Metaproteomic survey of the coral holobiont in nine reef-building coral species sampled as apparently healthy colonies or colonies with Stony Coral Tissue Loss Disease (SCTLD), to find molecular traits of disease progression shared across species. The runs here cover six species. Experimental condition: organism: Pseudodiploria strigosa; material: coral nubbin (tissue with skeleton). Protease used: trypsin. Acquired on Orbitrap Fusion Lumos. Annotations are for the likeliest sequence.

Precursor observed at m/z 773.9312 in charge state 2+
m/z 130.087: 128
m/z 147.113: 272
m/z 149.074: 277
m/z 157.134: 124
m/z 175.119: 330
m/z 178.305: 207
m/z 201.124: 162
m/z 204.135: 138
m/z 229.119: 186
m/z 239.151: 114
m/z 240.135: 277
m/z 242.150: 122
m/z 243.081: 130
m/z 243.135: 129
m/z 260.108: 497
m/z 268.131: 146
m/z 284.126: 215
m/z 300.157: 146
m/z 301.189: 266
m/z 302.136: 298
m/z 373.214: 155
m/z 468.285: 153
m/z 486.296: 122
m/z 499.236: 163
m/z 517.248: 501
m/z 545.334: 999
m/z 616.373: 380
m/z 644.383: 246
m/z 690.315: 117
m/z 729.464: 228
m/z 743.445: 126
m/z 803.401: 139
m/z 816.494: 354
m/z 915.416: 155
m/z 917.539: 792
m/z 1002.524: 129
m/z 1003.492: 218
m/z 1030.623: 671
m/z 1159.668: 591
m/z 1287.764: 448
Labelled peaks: 130.087 -> y1-NH3+, 147.113 -> y1+, 201.124 -> internal SL, 243.081 -> b2-NH3+, 243.135 -> internal EI, 260.108 -> b2+, 373.214 -> internal TSLA, 499.236 -> b4-H2O+, 517.248 -> b4+, 545.334 -> y5+, 616.373 -> y6+, 644.383 -> y12++, 729.464 -> y7+, 816.494 -> y8+, 917.539 -> y9+, 1002.524 -> b9+, 1030.623 -> y10+, 1159.668 -> y11+, 1287.764 -> y12+
Proposed peptides:
* MQKEITSLAPSTIK 50%
* MQKEITSLAPSTLK 50%
These differ only by I and L, which have the same mass.
Measured neutral mass: 1545.848 Da